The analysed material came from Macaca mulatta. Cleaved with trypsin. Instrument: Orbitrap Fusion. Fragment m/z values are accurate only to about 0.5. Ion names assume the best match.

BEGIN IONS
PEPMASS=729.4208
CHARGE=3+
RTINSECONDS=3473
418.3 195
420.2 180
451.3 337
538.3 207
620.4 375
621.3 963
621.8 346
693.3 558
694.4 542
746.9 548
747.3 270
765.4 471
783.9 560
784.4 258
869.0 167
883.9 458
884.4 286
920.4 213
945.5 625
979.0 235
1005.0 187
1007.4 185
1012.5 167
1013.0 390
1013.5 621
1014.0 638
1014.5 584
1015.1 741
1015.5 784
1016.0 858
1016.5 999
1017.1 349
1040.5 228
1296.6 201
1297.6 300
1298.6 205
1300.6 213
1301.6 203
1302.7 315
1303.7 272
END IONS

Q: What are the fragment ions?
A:
621.3: y5^2
945.5: b6
783.9: y8^2
746.9: b8^2
883.9: y10^2
620.4: b3
451.3: y1
420.2: b1

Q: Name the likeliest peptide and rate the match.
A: [TMTpro]-DSLPLDK[TMTpro]DNEK[TMTpro] [99%]

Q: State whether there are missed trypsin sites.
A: It contains 1, located after K7.